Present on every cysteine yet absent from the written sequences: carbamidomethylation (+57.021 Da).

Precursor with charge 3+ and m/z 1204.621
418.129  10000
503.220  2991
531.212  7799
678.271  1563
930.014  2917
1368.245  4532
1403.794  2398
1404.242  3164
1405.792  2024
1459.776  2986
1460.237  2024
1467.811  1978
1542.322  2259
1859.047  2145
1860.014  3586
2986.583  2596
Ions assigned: y12+ = 1405.792, y16+ = 1859.047, y16++ = 930.014, y24++ = 1368.245, y26++ = 1467.811, b3+ = 418.129, b4+ = 531.212, b5+ = 678.271, a4+ = 503.220
Top hit: [Acetyl]-MEDLFQASVNYVNSLPNNKPLSVETKLDLYK (prob. 60%)
Precursor neutral mass: 3610.841 Da

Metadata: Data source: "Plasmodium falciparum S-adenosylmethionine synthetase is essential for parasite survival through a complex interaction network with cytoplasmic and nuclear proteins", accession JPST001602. Sample details: organism: Plasmodium falciparum; strain: NF54; extract: streptavidin pull-down of biotinylated proteins; method: nanoLC-MS/MS Orbitrap Exploris 480 DDA positive mode. Protease used: trypsin. Precursors were fragmented using HCD.